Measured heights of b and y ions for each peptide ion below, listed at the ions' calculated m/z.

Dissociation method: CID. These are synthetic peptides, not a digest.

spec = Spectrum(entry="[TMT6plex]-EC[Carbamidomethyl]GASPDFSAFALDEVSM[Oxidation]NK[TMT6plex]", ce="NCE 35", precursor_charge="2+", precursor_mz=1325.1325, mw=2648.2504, masses=np.array([946.414,734.334,1697.768,1251.551,1398.620,647.302,952.497,1180.514,1469.657,1703.851,1093.482,1582.741,576.265,724.386,1067.524,1915.931,1925.879,490.319,519.243,823.455,1556.783,1826.810]), heights=np.array([100,46,39,29,29,21,21,21,21,21,18,14,11,11,11,11,11,7,7,7,7,7]), assignment=["b7","b5","b14","b10","b11","b4","y6","b9","b12","y13","b8","b13","b3","y4","y7","y15","b16","y2","b2","y5","y12","b15"])

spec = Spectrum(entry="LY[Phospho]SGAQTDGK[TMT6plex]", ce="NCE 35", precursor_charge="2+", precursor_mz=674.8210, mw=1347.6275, masses=np.array([992.521,649.372,433.297,548.324,357.121,777.430,905.489,700.270,572.212,916.345,444.153,801.318,848.468,376.276,501.174,618.279,496.764,973.366,389.219]), heights=np.array([100,91,51,51,47,45,37,31,25,25,24,16,16,15,11,9,8,5,2]), assignment=["y8","y4","y2","y3","b2","y5","y7","b6","b5","b8","b3","b7","y6","y1","b4","y9++","y8++","b9","y5++"])

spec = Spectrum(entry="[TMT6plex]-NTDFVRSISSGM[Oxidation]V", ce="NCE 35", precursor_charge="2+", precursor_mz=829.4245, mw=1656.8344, masses=np.array([560.288,1098.561,770.885,697.367,707.356,806.425,625.341,344.213,481.766,1162.642,525.282,668.857,962.526,581.825,1314.636,445.261,852.424,1213.588,476.250,496.207,951.493,1049.558,1249.674,1393.727,657.822,696.323,1336.706,607.298]), heights=np.array([100,55,52,23,15,13,10,8,8,8,7,7,7,6,6,5,5,4,3,3,3,3,3,3,2,2,2,1]), assignment=["b3","y10","b12++","b11++","b4","b5","b9++","b1","b6++","b8","b7++","b10++","b6","b8++","y12","b2","y8","y11","y9++","y5","y9","b7","b9","b11","y12++","y7","b10","y11++"])

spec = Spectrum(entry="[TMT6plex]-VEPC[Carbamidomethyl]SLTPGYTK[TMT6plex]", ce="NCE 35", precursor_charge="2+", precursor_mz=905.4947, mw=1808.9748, masses=np.array([794.461,1352.708,458.281,1016.528,895.509,1481.751,329.239,915.481,802.397,376.276,1095.625,477.323,1008.593,1333.666,1434.714,697.408,715.365,640.387,1170.603,1255.655,676.858,555.334]), heights=np.array([100,78,47,44,24,18,12,12,11,9,9,8,8,8,7,6,5,4,4,3,2,1]), assignment=["y5","y10","b2","b7","y6","y11","b1","b6","b5","y1","y8","y2","y7","b10","b11","y4","b4","y3","b9","y9","y10++","b3"])

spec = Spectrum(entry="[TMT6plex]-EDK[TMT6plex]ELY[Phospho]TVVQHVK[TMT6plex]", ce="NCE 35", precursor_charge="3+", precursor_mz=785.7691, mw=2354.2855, masses=np.array([758.889,941.534,872.452,808.423,612.403,376.276,475.344,709.354,839.530,990.516,474.240,740.462,940.982,480.774,658.831,537.316,762.905,999.047,306.705,420.269,938.598,1039.646,359.213,416.252,698.384,960.540,1516.770,1615.839,641.842,831.498,1073.624,1395.760,520.327,1282.676,1316.654,1743.897]), heights=np.array([100,52,45,41,39,35,33,26,26,24,21,20,16,10,10,8,8,7,4,4,4,4,3,3,3,3,3,3,2,2,2,2,1,1,1,1]), assignment=["b8++","y11++","b10++","b9++","y3","y1","y2","b7++","y5","b12++","b2","y4","b11++","b4++","b6++","b5++","y10++","y12++","y3++","y5++","y6","y7","b1","b3++","y9++","b4","b8","b9","y8++","b3","b5","y9","y7++","y8","b6","b10"])